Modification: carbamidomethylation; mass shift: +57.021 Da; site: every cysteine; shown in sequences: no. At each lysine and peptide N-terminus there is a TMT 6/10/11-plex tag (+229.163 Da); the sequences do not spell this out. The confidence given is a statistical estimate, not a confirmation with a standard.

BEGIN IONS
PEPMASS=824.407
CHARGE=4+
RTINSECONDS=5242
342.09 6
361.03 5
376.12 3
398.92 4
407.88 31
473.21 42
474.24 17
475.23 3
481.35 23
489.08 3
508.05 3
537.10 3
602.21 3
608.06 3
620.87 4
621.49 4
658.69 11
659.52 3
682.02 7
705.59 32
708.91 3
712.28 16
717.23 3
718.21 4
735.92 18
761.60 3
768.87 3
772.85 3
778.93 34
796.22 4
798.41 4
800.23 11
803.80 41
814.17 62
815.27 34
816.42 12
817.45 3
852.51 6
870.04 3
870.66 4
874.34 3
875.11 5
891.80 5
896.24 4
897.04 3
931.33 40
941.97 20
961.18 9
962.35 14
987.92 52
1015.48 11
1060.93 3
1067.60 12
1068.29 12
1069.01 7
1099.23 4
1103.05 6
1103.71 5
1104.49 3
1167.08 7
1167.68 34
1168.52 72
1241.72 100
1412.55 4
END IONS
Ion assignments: 376.12 (y1 +K); 473.21 (y2 +P); 602.21 (y3 +E); 717.23 (y4 +D); 814.17 (y5 +P); 407.88 (y5 2+); 961.18 (y6 +F); 481.35 (y6 2+); 896.24 (y13 2+); 1015.48 (b6); 987.92 (b15 2+); 1067.60 (b16 2+ +C); 1167.68 (b18 2+ +AE); 931.33 (b14 2+ or y22 3+); 474.24 (y2 M+1); 815.27 (y5 M+1)
Proposed peptides:
- LCYHVLGTDQSEDILCAEFPDEPK (0.99)
Calculated mass: 3293.5990 Da | Share of listed intensity explained: 42% | Cleavages seen: 10 of 23 | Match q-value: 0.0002 | Source protein: Prolyl endopeptidase (Prep, Q9QUR6) | Location: 210-233 | Taxon: Mus musculus | Observed mass: 3293.599 Da

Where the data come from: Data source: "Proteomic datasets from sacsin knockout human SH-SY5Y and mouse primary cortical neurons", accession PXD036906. The sample derives from Mus musculus. Protein digestion was performed with trypsin. Peptide fragmentation: CID. Fragments were measured at unit resolution, so match them within 0.5 m/z.